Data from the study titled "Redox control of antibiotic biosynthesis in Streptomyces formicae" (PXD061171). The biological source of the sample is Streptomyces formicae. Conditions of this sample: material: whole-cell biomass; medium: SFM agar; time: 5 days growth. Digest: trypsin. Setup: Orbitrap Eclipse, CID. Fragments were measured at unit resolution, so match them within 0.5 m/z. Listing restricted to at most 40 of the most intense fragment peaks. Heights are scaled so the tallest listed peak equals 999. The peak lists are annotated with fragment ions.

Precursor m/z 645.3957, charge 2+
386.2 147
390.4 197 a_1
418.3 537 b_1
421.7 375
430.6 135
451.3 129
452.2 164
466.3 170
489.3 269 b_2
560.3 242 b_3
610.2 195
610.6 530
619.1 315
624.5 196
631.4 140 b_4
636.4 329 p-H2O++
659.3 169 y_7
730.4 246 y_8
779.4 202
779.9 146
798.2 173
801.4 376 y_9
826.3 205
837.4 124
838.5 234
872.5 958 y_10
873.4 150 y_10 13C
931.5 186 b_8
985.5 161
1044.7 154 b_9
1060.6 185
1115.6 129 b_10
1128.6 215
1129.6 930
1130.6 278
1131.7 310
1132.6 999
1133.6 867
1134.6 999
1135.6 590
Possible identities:
1) [+304.2071]-LAAAASAALAR | very high
PTMs: a TMTpro tag on the N-terminus | Chemical formula: C50[13C]7H101N15[15N]2O16 | Theoretical neutral mass: 1288.7788 Da | Matched intensity: 31% | Bond coverage: 7 of 10 | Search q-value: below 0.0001 | Source protein: Adenylosuccinate lyase (KY5_6790, A0A291QJR5) | Location: 176-186 | Observed mass: 1288.777 Da | Residues whose order the peaks leave open: A5-A8